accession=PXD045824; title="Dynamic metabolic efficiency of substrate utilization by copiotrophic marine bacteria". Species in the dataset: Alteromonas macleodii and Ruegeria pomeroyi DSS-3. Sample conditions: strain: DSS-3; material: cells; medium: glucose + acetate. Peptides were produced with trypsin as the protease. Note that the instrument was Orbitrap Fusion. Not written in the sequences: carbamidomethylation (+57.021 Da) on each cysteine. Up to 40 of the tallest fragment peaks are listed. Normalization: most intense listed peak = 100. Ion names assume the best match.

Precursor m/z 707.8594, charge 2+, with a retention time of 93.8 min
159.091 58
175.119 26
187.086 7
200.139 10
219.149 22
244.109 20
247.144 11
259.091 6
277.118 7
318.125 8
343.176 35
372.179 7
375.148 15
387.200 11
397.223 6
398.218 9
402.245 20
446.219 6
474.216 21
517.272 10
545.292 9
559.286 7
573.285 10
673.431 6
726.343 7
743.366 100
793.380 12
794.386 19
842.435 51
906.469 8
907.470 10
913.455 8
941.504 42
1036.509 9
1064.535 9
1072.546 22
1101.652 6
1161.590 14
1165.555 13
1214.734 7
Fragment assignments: 159.091 W immonium; 175.119 y1; 244.109 int GW; 318.125 int WM; 343.176 b3; 375.148 int GWM; 402.245 y3; 446.219 a4; 474.216 b4; 517.272 y4; 545.292 a5; 573.285 b5; 726.343 y6-NH3; 743.366 y6; 842.435 y7; 941.504 y8; 1072.546 y9
First choice: VGWMVVPEDQVR
Confidence: confident, 99%
Molecular formula: C63H99N17O18S
Calculated monoisotopic mass: 1413.7075 Da
Mass error: -2.3 ppm
Matched intensity: 67%
Bond coverage: 7 of 11
Source protein: Aminotransferase (SPO2589, Q5LQA4)
Protein positions: 245-256
Protein's organism: Ruegeria pomeroyi